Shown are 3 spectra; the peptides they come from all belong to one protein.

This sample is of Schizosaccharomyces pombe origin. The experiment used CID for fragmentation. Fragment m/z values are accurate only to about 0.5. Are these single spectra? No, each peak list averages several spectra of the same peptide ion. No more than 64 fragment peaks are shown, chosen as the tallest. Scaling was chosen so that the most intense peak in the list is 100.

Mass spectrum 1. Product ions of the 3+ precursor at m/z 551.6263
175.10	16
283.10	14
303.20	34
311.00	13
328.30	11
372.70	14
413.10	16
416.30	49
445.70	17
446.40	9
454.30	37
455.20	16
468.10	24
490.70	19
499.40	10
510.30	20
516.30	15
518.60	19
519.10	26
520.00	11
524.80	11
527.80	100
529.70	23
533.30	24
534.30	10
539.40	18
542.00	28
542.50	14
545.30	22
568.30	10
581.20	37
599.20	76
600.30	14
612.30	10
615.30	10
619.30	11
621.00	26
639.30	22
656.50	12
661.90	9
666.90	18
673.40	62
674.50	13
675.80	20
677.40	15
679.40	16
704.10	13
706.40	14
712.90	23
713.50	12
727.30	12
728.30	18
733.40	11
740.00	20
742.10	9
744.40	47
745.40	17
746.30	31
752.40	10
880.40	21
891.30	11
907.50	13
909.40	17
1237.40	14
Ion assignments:
175.10  y1 +R
303.20  y2 +Q
416.30  y3 +L
545.30  y4 +E
673.40  y5 +Q
744.40  y6 +A
372.70  y6(2+)
907.50  y7 +Y
454.30  y7(2+)
527.80  y8(2+) +F
621.00  y10(2+) +SV
677.40  y11(2+) +I
712.90  y12(2+) +A
599.20  b6
746.30  b7 +F
909.40  b8 +Y
490.70  b9(2+) +A
619.30  b11(2+) +QE
675.80  b12(2+) +L
740.00  b13(2+) +Q
446.40  b8-18(2+)
666.90  b12-18(2+)
600.30  b6 M+1
674.50  y5 M+1
745.40  y6 M+1
Leading candidate: LDAISVFYAQELQR
ID confidence: 99%
Alternative assignments: -

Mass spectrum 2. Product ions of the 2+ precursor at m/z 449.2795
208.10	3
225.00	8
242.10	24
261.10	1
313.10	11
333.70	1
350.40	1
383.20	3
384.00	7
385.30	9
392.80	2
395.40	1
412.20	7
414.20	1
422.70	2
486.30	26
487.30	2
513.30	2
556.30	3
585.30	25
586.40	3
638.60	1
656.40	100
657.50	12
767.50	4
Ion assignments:
385.30  y3 +PIR
486.30  y4 +T
585.30  y5 +V
656.40  y6 +A
392.80  y7(2+) +Q
242.10  b2 +LQ
313.10  b3 +A
412.20  b4 +V
513.30  b5 +T
767.50  y7-17
225.00  b2-17
487.30  y4 M+1
586.40  y5 M+1
657.50  y6 M+1
Leading candidate: LQAVTPIR
ID confidence: 99%
Alternative assignments: -

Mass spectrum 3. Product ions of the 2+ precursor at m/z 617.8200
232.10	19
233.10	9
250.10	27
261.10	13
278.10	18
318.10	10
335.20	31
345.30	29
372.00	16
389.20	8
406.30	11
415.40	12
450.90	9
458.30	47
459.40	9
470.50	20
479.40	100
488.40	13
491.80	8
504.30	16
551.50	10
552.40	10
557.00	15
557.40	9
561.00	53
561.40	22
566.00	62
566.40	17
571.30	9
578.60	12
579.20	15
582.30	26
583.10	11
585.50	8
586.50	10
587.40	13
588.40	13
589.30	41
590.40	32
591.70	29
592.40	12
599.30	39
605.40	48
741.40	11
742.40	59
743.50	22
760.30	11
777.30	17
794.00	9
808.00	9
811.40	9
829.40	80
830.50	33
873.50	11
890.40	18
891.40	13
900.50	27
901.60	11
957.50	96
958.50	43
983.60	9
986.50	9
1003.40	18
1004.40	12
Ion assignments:
232.10  y2 +GR
345.30  y3 +I
458.30  y4 +I
605.40  y5 +F
742.40  y6 +H
829.40  y7 +S
415.40  y7(2+)
900.50  y8 +A
450.90  y8(2+)
957.50  y9 +G
479.40  y9(2+)
561.00  y10(2+) +Y
278.10  b2 +NY
335.20  b3 +G
777.30  b7
890.40  b8 +I
1003.40  b9 +I
811.40  y7-18
261.10  b2-17
318.10  b3-17
760.30  b7-17
986.50  b9-17
250.10  a2
389.20  b4-17 or b7(2+)
406.30  b4 or y7-18(2+)
459.40  y4 M+1
743.50  y6 M+1
830.50  y7 M+1
891.40  b8 M+1
901.60  y8 M+1
958.50  y9 M+1
1004.40  b9 M+1
Leading candidate: NYGASHFIIGR
ID confidence: 99%
Alternative assignments: -

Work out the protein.
Sulfate adenylyltransferase (sua1, P78937).

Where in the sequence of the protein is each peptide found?
LQAVTPIR (156-163), NYGASHFIIGR (278-288), LDAISVFYAQELQR (427-440).

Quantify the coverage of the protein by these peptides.
33 of 490 amino acid residues (7%).